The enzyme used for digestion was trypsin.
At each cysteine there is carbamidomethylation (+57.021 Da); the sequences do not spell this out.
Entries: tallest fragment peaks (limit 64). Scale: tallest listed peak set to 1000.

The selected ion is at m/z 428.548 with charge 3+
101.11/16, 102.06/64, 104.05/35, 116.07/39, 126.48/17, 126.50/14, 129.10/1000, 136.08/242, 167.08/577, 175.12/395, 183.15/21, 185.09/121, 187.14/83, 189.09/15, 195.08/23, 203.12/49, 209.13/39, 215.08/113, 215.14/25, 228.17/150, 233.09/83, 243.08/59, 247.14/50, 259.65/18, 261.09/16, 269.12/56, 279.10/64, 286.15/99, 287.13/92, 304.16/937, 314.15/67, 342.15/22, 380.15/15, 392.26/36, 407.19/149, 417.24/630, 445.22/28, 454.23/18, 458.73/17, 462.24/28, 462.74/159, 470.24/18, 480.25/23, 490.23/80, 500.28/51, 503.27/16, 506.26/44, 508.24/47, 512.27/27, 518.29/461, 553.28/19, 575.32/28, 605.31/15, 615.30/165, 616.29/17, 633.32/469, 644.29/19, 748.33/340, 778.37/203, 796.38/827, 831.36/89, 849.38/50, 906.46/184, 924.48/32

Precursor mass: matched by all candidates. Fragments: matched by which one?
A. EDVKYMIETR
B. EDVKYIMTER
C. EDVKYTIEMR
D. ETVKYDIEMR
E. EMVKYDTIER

E
Compare the matched b and y ions: 3 for A, 2 for B, 1 for C, 1 for D and 12 for E.

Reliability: 0.99
Peaks accounted for: 304.16 -> y2 | 796.38 -> y6 | 417.24 -> y3 | 633.32 -> y5 | 518.29 -> y4 | 175.12 -> y1 | 748.33 -> b6-H2O | 136.08 -> Imm-Y | 778.37 -> y6-H2O | 906.46 -> y7-H2O | 615.30 -> y5-H2O | 462.74 -> y7^2 | 228.17 -> int. VK | 407.19 -> int. KYD | 286.15 -> y2-H2O | 287.13 -> y2-NH3 | 187.14 -> int. TI-CO | 233.09 -> a2 | 102.06 -> a1 | 279.10 -> int. YD | 243.08 -> b2-H2O | 500.28 -> y4-H2O | 849.38 -> b7-H2O | 508.24 -> int. KYDT | 506.26 -> int. VKYD | 209.13 -> y3^2 | 104.05 -> Imm-M | 924.48 -> y7 | 512.27 -> y8^2 | 215.14 -> int. TI | 342.15 -> b3-H2O | 454.23 -> y7-NH3^2 | 259.65 -> y4^2 | 470.24 -> b4-H2O | 616.29 -> y5-NH3 | 261.09 -> b2 | 503.27 -> y8-H2O^2 | 101.11 -> Imm-K | 380.15 -> int. YDT